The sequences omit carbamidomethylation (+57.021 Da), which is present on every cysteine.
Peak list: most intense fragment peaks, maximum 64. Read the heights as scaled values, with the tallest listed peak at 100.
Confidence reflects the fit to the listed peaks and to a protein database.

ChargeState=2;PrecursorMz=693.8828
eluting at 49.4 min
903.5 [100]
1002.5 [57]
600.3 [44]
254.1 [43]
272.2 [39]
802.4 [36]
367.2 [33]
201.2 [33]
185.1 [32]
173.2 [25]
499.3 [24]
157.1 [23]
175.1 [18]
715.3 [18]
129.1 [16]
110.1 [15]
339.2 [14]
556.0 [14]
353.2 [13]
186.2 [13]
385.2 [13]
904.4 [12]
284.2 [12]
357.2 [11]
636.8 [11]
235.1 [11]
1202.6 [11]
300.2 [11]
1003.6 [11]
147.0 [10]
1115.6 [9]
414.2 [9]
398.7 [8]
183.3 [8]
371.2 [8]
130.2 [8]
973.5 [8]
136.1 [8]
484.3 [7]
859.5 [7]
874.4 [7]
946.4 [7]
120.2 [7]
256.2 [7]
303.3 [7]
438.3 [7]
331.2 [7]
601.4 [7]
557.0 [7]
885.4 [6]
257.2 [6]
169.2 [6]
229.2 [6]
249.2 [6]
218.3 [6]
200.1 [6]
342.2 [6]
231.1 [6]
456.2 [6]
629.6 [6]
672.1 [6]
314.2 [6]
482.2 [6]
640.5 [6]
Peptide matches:
  ALSIVTSDTPVQR, 0.99
PTMs: none
Elemental formula: C59H103N17O21
Matched intensity: 60%
Order not fixed by the main ion series: A1-L2, P10-V11
Annotated peaks:
- 175.1: y1
- 303.3: y2
- 499.3: y4
- 600.3: y5
- 715.3: y6
- 802.4: y7
- 903.5: y8
- 1002.5: y9
- 1115.6: y10
- 1202.6: y11
- 185.1: b2
- 272.2: b3
- 385.2: b4
- 484.3: b5
- 482.2: y4-NH3
- 885.4: y8-H2O
- 254.1: b3-H2O
- 367.2: b4-H2O
- 357.2: a4
- 456.2: a5
- 157.1: y1-H2O or a2
- 601.4: y5 iso1
- 904.4: y8 iso1
- 1003.6: y9 iso1

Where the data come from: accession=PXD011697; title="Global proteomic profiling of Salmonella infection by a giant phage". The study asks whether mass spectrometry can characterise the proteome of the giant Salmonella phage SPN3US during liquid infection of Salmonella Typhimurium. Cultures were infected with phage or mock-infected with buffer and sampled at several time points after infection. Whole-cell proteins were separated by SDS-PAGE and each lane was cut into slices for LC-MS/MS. The sample: organism: Salmonella enterica serovar Typhimurium; material: cells; medium: M9CA medium with glucose. Protease used: trypsin. Spectrometer: Orbitrap Fusion Lumos. Fragments were measured at unit resolution, so match them within 0.5 m/z.